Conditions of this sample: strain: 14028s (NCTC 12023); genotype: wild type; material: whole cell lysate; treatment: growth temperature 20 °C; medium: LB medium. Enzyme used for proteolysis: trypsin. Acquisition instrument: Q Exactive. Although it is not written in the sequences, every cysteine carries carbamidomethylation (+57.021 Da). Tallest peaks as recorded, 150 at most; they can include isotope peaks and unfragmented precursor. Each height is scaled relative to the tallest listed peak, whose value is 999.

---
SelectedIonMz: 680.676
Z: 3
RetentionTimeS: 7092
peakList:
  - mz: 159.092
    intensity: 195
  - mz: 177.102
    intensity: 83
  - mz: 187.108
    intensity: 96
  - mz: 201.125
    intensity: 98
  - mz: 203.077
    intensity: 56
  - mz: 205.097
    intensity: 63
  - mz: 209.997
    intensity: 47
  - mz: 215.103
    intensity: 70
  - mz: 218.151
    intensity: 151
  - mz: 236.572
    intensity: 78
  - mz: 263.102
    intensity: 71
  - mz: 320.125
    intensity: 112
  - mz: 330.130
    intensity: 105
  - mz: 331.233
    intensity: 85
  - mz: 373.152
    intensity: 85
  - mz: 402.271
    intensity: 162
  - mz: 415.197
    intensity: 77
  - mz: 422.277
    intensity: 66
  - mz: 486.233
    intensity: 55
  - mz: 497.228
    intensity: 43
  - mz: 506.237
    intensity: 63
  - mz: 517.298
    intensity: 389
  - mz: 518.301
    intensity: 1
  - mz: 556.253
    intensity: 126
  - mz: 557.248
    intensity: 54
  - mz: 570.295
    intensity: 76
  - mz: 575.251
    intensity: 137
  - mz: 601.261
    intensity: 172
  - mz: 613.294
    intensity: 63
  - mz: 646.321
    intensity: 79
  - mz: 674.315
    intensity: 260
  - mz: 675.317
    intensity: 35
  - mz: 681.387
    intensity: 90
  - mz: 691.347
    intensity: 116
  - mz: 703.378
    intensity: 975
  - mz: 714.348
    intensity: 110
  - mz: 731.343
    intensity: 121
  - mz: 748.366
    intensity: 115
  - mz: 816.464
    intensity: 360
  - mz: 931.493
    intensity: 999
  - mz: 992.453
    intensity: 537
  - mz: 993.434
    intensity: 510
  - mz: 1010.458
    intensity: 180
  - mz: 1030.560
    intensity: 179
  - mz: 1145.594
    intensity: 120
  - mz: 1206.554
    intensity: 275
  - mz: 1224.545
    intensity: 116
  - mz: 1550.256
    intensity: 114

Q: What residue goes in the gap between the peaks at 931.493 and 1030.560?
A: A residue mass of 99.068, that of valine (V), matches the observed gap of 99.067.

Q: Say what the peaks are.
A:
mz,ion
218.151,y2
331.233,y3
402.271,y4
517.298,y5
703.378,y6
816.464,y7
931.493,y8
1030.560,y9
1145.594,y10
691.347,b6
748.366,b7
1010.458,b9
1224.545,b11
201.125,y2-NH3
575.251,b5-NH3
674.315,b6-NH3
731.343,b7-NH3
992.453,b9-H2O
993.434,b9-NH3
497.228,b9-NH3(2+)
1206.554,b11-H2O
177.102,int(GF-CO)
187.108,int(DV-CO)
205.097,int(GF)
215.103,int(DV)
263.102,int(FD)
320.125,int(GFD)
330.130,int(DVD)
373.152,int(WDA)
415.197,int(DLW)
486.233,int(LWDA)
159.092,immonium W
518.301,y5+i
675.317,b6-NH3+i

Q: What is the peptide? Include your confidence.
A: QGDKYVGFDVDLWDAIAK
Certainty: very strong, 99%

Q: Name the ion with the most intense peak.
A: m/z 931.493 corresponds to y8, i.e. the last 8 residues (DLWDAIAK), charge 1+.

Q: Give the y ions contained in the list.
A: y2, y3, y4, y5, y6, y7, y8, y9 and y10.